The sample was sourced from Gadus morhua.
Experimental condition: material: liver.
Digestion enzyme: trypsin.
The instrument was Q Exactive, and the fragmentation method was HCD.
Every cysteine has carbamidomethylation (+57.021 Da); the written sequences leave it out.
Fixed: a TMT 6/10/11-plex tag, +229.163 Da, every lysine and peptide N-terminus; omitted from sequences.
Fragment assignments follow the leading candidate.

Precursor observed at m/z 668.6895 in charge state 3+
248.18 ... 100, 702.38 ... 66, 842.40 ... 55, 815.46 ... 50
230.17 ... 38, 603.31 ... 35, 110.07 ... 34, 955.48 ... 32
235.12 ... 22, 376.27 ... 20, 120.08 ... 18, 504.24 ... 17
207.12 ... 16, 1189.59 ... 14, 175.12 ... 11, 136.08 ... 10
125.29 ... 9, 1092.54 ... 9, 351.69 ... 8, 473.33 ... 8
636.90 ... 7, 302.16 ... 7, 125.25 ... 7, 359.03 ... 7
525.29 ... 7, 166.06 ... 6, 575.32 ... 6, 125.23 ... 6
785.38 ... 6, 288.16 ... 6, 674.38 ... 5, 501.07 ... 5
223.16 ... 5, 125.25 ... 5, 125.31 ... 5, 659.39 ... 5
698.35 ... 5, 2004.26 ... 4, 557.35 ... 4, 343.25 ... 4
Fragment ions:
110.07  immonium H
136.08  immonium Y
175.12  y1
207.12  int. PH-CO
230.17  cleaved tag
235.12  int. PH
504.24  b2
525.29  b7++
575.32  a3
603.31  b3
674.38  a4
698.35  y6
702.38  b4
785.38  y7
815.46  b5
842.40  y8
955.48  y9
1092.54  y10
1189.59  y11
Interpretation: NCVVLPHIGSATYSTR (0.99)
Molecular formula: C84[13C]4H143N24[15N]O26S
Precursor mass error: +0.3 ppm
Matched intensity: 64%
Protein's organism: Gadus morhua